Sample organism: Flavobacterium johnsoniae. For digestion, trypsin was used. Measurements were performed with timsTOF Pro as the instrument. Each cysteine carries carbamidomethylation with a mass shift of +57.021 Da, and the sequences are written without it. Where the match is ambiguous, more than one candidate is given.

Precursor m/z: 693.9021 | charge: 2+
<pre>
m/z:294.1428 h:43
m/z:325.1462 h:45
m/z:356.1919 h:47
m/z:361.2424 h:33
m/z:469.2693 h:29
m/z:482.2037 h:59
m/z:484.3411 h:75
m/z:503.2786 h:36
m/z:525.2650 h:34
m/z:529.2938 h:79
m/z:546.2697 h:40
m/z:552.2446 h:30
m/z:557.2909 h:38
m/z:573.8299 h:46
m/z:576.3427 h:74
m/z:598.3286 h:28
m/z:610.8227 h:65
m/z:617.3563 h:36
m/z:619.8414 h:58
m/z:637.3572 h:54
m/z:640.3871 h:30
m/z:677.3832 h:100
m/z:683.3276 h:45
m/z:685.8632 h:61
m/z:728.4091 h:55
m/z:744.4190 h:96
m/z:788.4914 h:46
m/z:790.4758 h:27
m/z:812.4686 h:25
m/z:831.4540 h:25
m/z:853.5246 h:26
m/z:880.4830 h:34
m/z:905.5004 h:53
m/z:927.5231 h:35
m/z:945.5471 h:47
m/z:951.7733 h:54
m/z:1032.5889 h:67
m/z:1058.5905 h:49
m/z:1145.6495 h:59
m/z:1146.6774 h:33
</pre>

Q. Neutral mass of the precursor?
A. The expression (m/z − 1.00728) × 2 evaluates to 1385.790 Da.

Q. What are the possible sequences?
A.
1. IQLQNLTSQLTK 99%

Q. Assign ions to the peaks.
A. 361.24 [y(3)] | 576.34 [y(5)] | 677.38 [y(6)] | 790.48 [y(7)] | 1032.59 [y(9)] | 1145.65 [y(10)] | 637.36 [y(11)^2] | 880.48 [b(8)-H2O] | 356.19 [LQN internal]

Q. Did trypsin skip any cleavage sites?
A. There are none.